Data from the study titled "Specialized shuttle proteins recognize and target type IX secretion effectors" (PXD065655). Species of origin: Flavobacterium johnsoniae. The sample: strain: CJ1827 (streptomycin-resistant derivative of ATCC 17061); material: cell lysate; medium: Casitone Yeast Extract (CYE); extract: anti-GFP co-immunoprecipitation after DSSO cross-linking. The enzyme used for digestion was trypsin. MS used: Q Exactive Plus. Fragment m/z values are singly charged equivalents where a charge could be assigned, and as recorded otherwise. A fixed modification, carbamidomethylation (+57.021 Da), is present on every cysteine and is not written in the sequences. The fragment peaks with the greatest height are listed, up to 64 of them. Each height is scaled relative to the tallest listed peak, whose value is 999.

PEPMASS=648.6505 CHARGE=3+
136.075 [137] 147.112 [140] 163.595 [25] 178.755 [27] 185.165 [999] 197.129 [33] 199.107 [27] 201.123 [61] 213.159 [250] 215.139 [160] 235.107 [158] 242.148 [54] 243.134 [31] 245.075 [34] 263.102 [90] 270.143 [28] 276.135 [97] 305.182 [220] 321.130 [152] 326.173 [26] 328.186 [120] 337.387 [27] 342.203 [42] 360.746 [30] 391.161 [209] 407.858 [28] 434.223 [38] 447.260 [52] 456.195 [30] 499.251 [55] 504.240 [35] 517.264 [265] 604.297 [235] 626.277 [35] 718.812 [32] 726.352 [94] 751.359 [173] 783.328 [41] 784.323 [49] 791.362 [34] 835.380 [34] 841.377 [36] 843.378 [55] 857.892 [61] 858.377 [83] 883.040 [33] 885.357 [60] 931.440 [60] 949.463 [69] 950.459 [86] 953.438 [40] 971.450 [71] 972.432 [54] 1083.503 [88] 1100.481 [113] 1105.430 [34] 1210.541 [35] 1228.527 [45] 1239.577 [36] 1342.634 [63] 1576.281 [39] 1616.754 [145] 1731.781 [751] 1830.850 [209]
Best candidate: LVDFQIQEPTFSPDGTK with a sodium ion in place of a proton (+21.982 Da) (unlocalised)
Confidence: highly likely
Measured neutral mass: 1942.930 Da
Ion assignments: 185.165 [a2], 1731.781 [y15], 517.264 [y5], 213.159 [b2], 604.297 [y6], 305.182 [y3], 391.161 [internal DFQ], 1830.850 [y16], 751.359 [y7], 235.107 [internal FS], 1616.754 [y14], 147.112 [y1], 328.186 [b3], 1100.481 [y10], 276.135 [internal FQ], 263.102 [internal DF], 949.463 [y9], 931.440 [y9-H2O], 499.251 [y5-H2O], 242.148 [internal QI], 1210.541 [y11-H2O], 835.380 [y8-NH3], 199.107 [internal PT]